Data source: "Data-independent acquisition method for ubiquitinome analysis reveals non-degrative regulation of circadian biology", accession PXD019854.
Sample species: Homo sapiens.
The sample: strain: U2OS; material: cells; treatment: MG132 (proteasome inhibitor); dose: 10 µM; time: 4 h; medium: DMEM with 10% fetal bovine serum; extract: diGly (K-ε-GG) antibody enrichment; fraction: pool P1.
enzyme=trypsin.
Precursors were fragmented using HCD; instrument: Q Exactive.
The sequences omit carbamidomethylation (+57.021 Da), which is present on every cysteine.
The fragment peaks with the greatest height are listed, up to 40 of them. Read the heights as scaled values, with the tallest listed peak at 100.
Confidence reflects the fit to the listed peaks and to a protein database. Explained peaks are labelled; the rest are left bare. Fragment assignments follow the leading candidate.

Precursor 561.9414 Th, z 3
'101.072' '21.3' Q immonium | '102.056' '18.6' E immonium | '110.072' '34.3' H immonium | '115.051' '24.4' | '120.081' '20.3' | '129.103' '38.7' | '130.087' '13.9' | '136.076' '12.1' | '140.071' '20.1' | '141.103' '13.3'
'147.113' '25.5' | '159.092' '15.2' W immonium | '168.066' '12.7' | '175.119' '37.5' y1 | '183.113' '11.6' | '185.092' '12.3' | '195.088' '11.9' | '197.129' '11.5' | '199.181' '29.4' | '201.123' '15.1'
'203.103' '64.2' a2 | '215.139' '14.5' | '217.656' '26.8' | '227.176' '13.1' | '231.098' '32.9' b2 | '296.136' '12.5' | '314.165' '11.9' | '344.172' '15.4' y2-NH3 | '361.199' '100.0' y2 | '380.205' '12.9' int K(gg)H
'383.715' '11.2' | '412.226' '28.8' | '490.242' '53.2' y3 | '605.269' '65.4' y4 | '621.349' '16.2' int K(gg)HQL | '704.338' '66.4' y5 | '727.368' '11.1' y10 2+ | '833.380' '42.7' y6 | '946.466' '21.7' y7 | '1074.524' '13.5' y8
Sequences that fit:
1. TEK(gg)HQLEVDEWR, very high, 99%
Mods: a diglycine remnant of ubiquitin on K3
Theoretical neutral mass: 1682.8012 Da
Precursor error: +0.7 ppm
Intensity explained: 62%
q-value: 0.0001
Residues the ladder does not order: T1-E2, K3-H4